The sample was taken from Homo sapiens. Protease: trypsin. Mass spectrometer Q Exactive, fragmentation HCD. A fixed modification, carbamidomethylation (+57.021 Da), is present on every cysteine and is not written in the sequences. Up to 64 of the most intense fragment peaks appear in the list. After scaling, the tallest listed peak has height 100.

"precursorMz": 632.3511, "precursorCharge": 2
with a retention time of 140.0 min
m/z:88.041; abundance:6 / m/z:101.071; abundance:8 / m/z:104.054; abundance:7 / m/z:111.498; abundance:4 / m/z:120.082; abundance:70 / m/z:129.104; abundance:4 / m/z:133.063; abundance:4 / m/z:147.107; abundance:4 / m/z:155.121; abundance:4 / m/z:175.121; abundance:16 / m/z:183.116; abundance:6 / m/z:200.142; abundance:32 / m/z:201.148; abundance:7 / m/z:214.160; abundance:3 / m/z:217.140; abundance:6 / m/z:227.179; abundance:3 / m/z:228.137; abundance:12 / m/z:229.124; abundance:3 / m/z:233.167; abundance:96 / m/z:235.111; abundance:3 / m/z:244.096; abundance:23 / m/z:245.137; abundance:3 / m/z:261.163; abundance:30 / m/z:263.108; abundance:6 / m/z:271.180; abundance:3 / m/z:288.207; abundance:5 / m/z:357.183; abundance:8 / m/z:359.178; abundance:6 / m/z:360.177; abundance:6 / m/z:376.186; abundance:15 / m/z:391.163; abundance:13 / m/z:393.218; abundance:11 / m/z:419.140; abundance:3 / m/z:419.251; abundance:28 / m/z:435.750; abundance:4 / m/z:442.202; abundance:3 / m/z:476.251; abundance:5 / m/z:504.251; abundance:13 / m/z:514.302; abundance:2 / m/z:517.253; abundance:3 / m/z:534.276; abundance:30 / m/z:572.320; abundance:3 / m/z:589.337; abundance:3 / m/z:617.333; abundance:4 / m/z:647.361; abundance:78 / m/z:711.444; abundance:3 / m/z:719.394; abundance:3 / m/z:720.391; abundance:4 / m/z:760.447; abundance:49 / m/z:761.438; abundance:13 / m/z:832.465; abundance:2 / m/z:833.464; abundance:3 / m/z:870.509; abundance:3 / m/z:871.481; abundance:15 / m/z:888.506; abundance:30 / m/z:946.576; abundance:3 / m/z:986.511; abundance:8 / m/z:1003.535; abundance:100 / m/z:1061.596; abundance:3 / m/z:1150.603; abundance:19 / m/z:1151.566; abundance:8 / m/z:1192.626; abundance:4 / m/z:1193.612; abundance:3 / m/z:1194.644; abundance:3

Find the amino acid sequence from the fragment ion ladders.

The neutral mass calculated from the precursor m/z 632.3511 and charge 2+ is 1262.688 Da.

The y ladder begins at 19.018 (water plus a proton) and is read from the C-terminus:
y1 175.121: +156.103 = R
y2 288.207: +113.086 = L/I
y3 419.251: +131.044 = M
y4 534.276: +115.025 = D
y5 647.361: +113.085 = L/I
y6 760.447: +113.086 = L/I
y7 888.506: +128.059 = Q
y8 1003.535: +115.029 = D
y9 1150.603: +147.068 = F
Going from the last y ion to the whole peptide (MH+): 113.09 = L/I

b ions read from the N-terminal end; the starting point is a proton (1.007):
b2 261.163: +260.156 = a gap that could be F + L/I
b4 504.251: +243.088 = a gap that could be D + Q, or E + N, or G + W
b5 617.333: +113.082 = L/I

The match is the peptide LFDQIIDMLR. Its calculated mass is 1262.669 Da. The steps do not tell L from I, so the letters chosen there are not shown by the ladders.

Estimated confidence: 0.99
Explained peaks:
immonium D: 88.041
immonium Q: 101.071
immonium M: 104.054
immonium F: 120.082
y1: 175.121
int. II: 227.179
a2: 233.167
int. FD-CO: 235.111
int. DQ: 244.096
b2: 261.163
int. FD: 263.108
y2-NH3: 271.180
y2: 288.207
int. DQI: 357.183
int. FDQ: 391.163
y3: 419.251
y7-H2O^2: 435.750
b4: 504.251
y4-NH3: 517.253
y4: 534.276
a5: 589.337
b5: 617.333
y5: 647.361
y6: 760.447
y7-NH3: 871.481
y7: 888.506
y8-NH3: 986.511
y8: 1003.535
y9: 1150.603